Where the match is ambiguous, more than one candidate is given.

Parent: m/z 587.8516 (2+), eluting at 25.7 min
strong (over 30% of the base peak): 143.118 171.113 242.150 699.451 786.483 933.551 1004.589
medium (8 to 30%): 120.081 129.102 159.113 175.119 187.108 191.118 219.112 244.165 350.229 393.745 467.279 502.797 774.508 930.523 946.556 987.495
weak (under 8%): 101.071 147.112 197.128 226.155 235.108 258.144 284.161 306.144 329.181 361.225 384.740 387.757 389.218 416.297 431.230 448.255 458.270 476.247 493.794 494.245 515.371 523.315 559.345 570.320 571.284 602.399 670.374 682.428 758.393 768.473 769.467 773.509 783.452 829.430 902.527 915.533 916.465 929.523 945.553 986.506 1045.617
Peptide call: GLAFSPSVLKR
Probability correct: 0.99
PTMs: none
Calculated mass: 1173.6870 Da
Precursor error: +1.4 ppm
Intensity explained: 77%
Backbone bonds with an ion: 9 of 10
Species: Akkermansia muciniphila
Order not fixed by the main ion series: L9-K10
Fragment matches: 699.451 [y6], 786.483 [y7], 933.551 [y8], 171.113 [b2], 242.150 [b3], 143.118 [a2], 1004.589 [y9], 350.229 [y6 2+], 393.745 [y7 2+], 159.113 [int SV-CO], 120.081 [Imm-F], 502.797 [y9 2+], 175.119 [y1], 467.279 [y8 2+], 191.118 [int AF-CO], 187.108 [int SV], 219.112 [int AF], 602.399 [y5], 306.144 [int AFS], 384.740 [y7-H2O 2+], 361.225 [a4], 448.255 [a5], 235.108 [int FS], 416.297 [y3], 476.247 [b5], 284.161 [int PSV], 493.794 [y9-H2O 2+], 458.270 [y8-H2O 2+], 682.428 [y6-NH3], 389.218 [b4], 768.473 [y7-H2O], 915.533 [y8-H2O], 515.371 [y4], 559.345 [y10 2+]

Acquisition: Organism(s): Akkermansia muciniphila ATCC BAA-835. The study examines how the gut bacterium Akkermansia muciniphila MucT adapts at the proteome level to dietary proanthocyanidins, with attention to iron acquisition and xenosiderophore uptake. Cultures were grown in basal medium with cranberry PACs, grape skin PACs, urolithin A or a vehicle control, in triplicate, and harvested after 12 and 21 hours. Experimental condition: strain: MucT (ATCC BAA-835); material: cells; medium: basal medium; treatment: vehicle control; time: 21 h. Proteolysis was carried out with trypsin. Mass spectrometer: Orbitrap Exploris 480. Fragmentation method: HCD.